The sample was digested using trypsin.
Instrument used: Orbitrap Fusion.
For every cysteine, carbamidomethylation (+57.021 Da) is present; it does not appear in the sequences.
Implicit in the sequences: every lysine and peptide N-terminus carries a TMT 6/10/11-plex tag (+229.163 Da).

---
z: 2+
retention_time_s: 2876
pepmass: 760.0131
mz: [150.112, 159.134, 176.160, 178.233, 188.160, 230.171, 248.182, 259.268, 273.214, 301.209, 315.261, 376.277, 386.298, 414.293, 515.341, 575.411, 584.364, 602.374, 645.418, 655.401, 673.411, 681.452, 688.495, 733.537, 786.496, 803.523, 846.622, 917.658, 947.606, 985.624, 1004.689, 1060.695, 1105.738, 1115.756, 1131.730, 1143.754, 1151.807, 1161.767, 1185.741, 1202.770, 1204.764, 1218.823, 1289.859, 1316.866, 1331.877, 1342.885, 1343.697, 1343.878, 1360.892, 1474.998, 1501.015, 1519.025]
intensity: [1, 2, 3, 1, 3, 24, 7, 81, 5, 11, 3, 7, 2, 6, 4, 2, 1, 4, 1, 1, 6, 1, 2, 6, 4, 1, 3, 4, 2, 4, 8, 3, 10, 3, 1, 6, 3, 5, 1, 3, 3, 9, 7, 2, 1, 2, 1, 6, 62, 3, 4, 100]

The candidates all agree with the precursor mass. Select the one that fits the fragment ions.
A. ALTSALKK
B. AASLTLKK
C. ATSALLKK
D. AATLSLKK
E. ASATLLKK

The answer is A.

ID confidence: 0.99
Assignments:
| m/z | ion |
|---|---|
| 1519.025 | precursor |
| 230.171 | tag ion |
| 301.209 | b1 |
| 1105.738 | y6 |
| 1218.823 | y7 |
| 1004.689 | y5 |
| 376.277 | y1 |
| 414.293 | b2 |
| 673.411 | b5 |
| 1143.754 | b7 |
| 733.537 | y2 |
| 273.214 | a1 |
| 786.496 | b6 |
| 602.374 | b4 |
| 515.341 | b3 |
| 917.658 | y4 |
| 846.622 | y3 |
| 1115.756 | a7 |
| 386.298 | a2 |
| 645.418 | a5 |
| 655.401 | b5-H2O |
| 584.364 | b4-H2O |